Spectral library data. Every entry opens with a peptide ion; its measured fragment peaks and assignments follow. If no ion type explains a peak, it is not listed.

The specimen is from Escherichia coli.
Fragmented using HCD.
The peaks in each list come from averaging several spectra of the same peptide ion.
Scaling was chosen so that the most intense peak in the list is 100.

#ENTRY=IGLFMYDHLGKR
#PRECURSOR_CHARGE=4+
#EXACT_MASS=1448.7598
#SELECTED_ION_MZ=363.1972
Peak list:
	120.082 100 = F immonium
	110.072 82 = H immonium
	305.695 59 = y(5)^2
	143.119 55 = a(2)
	136.077 55 = Y immonium
	104.054 54 = M immonium
	444.741 53 = y(7)^2
	360.238 44 = y(3)
	473.323 43 = y(4)
	175.120 34 = y(1)
	284.199 31 = b(3)
	610.383 26 = y(5)
	510.262 23 = y(8)^2
	725.409 18 = y(6)
	253.095 18 = internal DH
	888.473 17 = y(7)
	251.123 16 = internal FM-CO
	435.736 15 = y(7)-H2O^2
	583.796 14 = y(9)^2
	416.159 14 = internal YDH
	403.273 13 = a(4)
	318.184 12 = internal GLF
	251.152 11 = internal HL
	354.203 10 = y(6)-H2O^2
	233.166 8 = internal LF-CO
	436.231 7 = y(7)-NH3^2
	223.157 6 = internal HL-CO
	366.178 5 = internal DHL
	225.100 5 = internal DH-CO
	431.267 4 = b(4)
	501.251 4 = y(8)-H2O^2
	279.118 4 = internal FM
	261.162 4 = internal LF
How sure: near certain

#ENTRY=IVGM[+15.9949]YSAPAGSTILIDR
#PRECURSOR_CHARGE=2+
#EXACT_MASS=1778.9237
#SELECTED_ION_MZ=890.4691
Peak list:
	1042.591 100 = y(10)
	1200.661 29 = y(12)
	1113.629 22 = y(11)
	175.119 19 = y(1)
	1363.725 17 = y(13)
	205.064 14 = internal GM[+15.9949]
	270.181 14 = b(3)
	185.165 14 = a(2)
	304.132 10 = internal VGM[+15.9949]
	417.217 9 = b(4)
	874.504 9 = y(8)
	136.076 7 = Y immonium
	213.160 7 = b(2)
	516.316 7 = y(4)
	290.146 6 = y(2)
	368.128 6 = internal GM[+15.9949]Y
	1567.780 4 = y(15)
	945.540 4 = y(9)
	403.232 4 = y(3)
	1503.782 4 = y(15)-CH4SO
	521.799 4 = y(10)^2
	674.353 4 = b(7)-CH4SO
	858.471 4 = precursor-CH4SO^2
	467.196 4 = internal VGM[+15.9949]Y
	311.106 3 = internal M[+15.9949]Y
	353.219 3 = b(4)-CH4SO
	603.315 3 = b(6)-CH4SO
	283.111 3 = internal M[+15.9949]Y-CO
	738.350 3 = b(7)
	1024.578 3 = y(10)-H2O
	455.160 2 = internal GM[+15.9949]YS
	730.445 2 = y(6)
How sure: near certain

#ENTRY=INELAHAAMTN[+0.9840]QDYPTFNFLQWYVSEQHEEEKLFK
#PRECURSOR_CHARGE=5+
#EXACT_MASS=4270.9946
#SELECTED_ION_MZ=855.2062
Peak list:
	926.446 100 = y(14)^2
	833.405 57 = y(13)^2
	702.343 53 = y(11)^2
	1350.163 51 = y(21)^2
	981.967 50 = y(15)-NH3^2
	751.877 49 = y(12)^2
	990.479 47 = y(15)^2
	820.428 45 = b(8)
	900.448 44 = y(21)^3
	1573.697 44 = b(14)
	951.466 42 = b(9)
	1047.023 41 = y(16)^2
	1410.639 36 = b(13)
	1052.519 29 = b(10)
	706.320 28 = b(13)^2 13C
	705.820 27 = b(13)^2
	785.389 25 = y(18)^3
	1403.685 24 = y(11)
	460.219 24 = internal PTFN
	1177.573 23 = y(18)^2
	1120.549 23 = y(17)^2
	294.181 22 = y(2)
	1090.490 22 = b(19)^2
	1059.543 21 = y(8)
	359.119 21 = internal N[+0.9840]QD
	357.177 20 = b(3)
	697.316 17 = b(13)-NH3^2
	917.937 17 = y(14)-NH3^2
	1167.555 17 = b(11)
	1251.115 16 = y(19)^2
	918.450 16 = y(14)-NH3^2 13C
	749.393 16 = b(7)
	1296.628 15 = b(12) 13C
	981.477 15 = y(15)-H2O^2
	1295.621 15 = b(12)
	1187.613 14 = y(9)
	1341.658 14 = y(21)-NH3^2
	407.265 9 = y(3)
	1665.815 9 = y(13)
How sure: near certain